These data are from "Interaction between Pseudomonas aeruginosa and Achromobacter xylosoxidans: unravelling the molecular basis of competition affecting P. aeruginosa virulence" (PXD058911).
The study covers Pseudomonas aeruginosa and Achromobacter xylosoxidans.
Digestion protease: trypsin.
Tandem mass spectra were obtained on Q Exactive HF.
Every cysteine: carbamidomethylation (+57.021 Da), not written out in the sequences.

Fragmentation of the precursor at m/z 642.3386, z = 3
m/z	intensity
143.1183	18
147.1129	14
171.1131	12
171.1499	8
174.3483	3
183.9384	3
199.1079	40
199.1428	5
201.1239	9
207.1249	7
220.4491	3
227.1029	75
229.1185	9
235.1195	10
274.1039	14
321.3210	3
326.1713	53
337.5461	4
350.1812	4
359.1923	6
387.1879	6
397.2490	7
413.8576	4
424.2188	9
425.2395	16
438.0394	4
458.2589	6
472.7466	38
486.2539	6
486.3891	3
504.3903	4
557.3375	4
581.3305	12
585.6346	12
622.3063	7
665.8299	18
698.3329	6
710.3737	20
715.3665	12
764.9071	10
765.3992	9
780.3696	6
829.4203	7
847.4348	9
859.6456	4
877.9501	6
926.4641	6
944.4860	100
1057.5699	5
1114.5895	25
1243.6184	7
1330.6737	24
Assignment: VAPEVVSEGLPHESFSLK (99%)
PTMs: none
Molecular formula: C87H137N21O28
Monoisotopic mass: 1923.9942 Da
Error: -0.1 ppm
Intensity explained: 86%
Cleavages seen: 13 of 17
Observed mass: 1923.994 Da
Annotated peaks: {"y1": 147.1129, "y5": 581.3305, "y6": 710.3737, "y7": 847.4348, "y7^2+": 424.2188, "y8": 944.4860, "y8^2+": 472.7466, "y9": 1057.5699, "y10": 1114.5895, "y11": 1243.6184, "y12": 1330.6737, "y12^2+": 665.8299, "y13^2+": 715.3665, "y14^2+": 764.9071, "y15^2+": 829.4203, "y16^2+": 877.9501, "y16^3+": 585.6346, "b2": 171.1131, "y8-18": 926.4641, "a2": 143.1183, "VV-28 internal": 171.1499, "PE-28 internal": 199.1079, "VV internal": 199.1428, "SL internal": 201.1239, "PH-28 internal": 207.1249, "PE internal": 227.1029, "EV internal": 229.1185, "PH internal": 235.1195, "SEG internal": 274.1039, "PEV internal": 326.1713, "SEGL internal": 387.1879, "PEVV internal": 425.2395}